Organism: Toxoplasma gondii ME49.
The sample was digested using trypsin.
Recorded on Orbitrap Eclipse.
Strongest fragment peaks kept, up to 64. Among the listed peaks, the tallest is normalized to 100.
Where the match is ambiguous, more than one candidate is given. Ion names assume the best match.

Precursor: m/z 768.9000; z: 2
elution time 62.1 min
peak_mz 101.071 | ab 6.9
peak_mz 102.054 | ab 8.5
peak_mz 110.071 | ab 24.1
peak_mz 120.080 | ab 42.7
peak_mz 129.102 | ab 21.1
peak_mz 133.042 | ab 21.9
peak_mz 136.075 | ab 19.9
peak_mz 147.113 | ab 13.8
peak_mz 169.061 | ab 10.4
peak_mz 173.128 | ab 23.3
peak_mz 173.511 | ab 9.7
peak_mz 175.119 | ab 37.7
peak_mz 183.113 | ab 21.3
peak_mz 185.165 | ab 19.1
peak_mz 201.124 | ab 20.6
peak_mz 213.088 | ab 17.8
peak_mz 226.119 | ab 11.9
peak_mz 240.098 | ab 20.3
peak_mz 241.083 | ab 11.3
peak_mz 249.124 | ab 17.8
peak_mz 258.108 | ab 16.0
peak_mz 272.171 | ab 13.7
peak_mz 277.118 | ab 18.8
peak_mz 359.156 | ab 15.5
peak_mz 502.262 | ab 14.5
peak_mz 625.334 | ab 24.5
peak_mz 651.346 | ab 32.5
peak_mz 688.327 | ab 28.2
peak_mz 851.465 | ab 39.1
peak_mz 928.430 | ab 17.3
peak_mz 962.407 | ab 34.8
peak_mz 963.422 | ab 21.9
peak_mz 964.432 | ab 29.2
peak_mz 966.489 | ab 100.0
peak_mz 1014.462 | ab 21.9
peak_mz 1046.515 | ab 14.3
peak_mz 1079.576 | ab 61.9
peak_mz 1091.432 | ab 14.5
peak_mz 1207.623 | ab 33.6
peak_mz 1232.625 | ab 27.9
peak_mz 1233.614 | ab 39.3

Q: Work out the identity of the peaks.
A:
175.119 → y1
651.346 → y5
851.465 → y7
966.489 → y8
1079.576 → y9
1207.623 → y10
201.124 → b2
183.113 → b2-H2O
173.128 → a2
359.156 → int(TEQ)
101.071 → imm(Q)
102.054 → imm(E)
136.075 → imm(Y)

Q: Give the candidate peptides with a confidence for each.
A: VTEQIDTVYVVDR 0.99

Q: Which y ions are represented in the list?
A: y1, y5, y7, y8, y9 and y10.

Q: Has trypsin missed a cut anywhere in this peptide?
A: Missed sites: 0.